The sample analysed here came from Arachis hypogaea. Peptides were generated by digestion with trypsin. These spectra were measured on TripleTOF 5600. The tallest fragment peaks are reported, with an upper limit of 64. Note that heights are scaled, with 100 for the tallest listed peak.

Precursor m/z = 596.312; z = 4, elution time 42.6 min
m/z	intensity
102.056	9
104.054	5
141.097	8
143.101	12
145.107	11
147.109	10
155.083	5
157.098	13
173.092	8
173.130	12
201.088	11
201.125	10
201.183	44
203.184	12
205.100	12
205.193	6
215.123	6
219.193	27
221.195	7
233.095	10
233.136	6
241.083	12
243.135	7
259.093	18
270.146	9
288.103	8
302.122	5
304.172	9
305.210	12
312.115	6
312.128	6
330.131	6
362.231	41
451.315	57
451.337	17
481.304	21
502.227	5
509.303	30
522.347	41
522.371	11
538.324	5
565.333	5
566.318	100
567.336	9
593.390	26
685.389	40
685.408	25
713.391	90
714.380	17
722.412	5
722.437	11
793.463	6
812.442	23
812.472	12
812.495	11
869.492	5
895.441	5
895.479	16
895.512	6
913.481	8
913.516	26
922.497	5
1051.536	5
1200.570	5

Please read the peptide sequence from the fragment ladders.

Precursor m/z 596.312, charge 4+, neutral mass 2381.219 Da.

The y series goes from the C-terminus, and its starting value is water plus a proton (19.018):
y1 451.315: +432.297 = K(+304.21)
y2 522.347: +71.032 = A
y3 593.390: +71.043 = A
y4 722.437: +129.047 = E
y5 793.463: +71.026 = A
y6 922.497: +129.034 = E
y7 1051.536: +129.039 = E
The whole peptide (MH+) lies 1330.69 above the last y ion, matching a gap that this step does not resolve

b ladder, starting at 1.007 for a proton, read from the N-terminus:
b1 362.231: +361.224 = G with the terminal +304.21
b2 509.303: +147.072 = F
b3 566.318: +57.015 = G
b4 713.391: +147.073 = F
b5 812.472: +99.081 = V
b6 913.516: +101.044 = T

Joining the ladders at b 913.516 and y 1051.536: 418.18 = a gap that this step does not resolve

The steps fix [+304.2054]-GFGFVT(418.18 Da)EEAEAAK[+304.2054], where a mass stands for residues that they leave open.

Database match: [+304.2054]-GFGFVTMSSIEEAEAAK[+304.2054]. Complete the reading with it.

MSSI weighs 418.189, for the gap of 418.18.
Its calculated mass is 2381.240 Da, and the precursor gives 2381.219.

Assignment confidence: firm
Marked peaks:
ion	m/z
imm E	102.056
imm M	104.054
int(EA-CO)	173.092
int(EA)	201.088
int(TM-CO)	205.100
int(TM)	233.095
int(EE)	259.093
cleaved tag	305.210
b1	362.231
y1	451.315
a2	481.304
b2	509.303
y2	522.347
a3	538.324
b3	566.318
y3	593.390
a4	685.389
b4	713.391
y4	722.437
y5	793.463
b5	812.472
b6-H2O	895.512
b6	913.516
y6	922.497
y7	1051.536